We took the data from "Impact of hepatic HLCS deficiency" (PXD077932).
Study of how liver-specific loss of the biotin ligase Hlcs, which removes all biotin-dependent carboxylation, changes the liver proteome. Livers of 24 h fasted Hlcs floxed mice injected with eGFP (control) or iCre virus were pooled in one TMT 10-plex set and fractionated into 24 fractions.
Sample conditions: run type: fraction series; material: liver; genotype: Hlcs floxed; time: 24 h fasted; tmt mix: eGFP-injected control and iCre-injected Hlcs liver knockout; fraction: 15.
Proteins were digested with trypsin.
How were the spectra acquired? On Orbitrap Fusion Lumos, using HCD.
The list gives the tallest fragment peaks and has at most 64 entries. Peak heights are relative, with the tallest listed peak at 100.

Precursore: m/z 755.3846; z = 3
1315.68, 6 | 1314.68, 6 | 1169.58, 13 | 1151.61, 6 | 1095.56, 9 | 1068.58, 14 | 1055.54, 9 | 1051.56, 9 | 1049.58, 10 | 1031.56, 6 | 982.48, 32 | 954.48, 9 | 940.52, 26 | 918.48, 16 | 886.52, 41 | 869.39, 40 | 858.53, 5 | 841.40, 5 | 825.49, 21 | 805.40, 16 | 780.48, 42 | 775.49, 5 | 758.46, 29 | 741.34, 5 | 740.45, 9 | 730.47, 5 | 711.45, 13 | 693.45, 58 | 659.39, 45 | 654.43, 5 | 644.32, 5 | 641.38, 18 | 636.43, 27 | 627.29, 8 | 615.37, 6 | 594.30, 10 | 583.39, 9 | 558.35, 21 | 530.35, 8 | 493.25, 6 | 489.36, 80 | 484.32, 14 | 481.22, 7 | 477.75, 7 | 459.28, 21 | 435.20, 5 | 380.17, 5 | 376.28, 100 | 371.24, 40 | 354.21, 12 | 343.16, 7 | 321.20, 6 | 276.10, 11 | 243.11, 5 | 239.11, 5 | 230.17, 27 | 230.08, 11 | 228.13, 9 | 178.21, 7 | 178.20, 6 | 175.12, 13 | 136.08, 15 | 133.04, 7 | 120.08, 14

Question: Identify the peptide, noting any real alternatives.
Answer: GAM(ox)ITHQNIINDC(cam)SGFIK(tmt), probability 98%

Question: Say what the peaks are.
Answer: immonium F 120.08, immonium C(cam) 133.04, int. NI 228.13, int. ND 230.08, whole tag 230.17, int. TH 239.11, int. QN 243.11, b3 276.10, int. IND 343.16, y1 376.28, int. HQN 380.17, b8²⁺ 435.20, int. THQN 481.22, y2 489.36, int. HQNI 493.25, b6 627.29, y3 636.43, y4 693.45, y5 780.48, b8-CH4SO 805.40, a8 841.40, b8 869.39, b9-CH4SO 918.48, y6 940.52, a9 954.48, b9 982.48, b10-CH4SO 1031.56, y7 1055.54, b10 1095.56, y8 1169.58

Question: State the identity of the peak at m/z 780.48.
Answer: The peak at m/z 780.48 belongs to y5, i.e. the last 5 residues (SGFIK), charge 1+.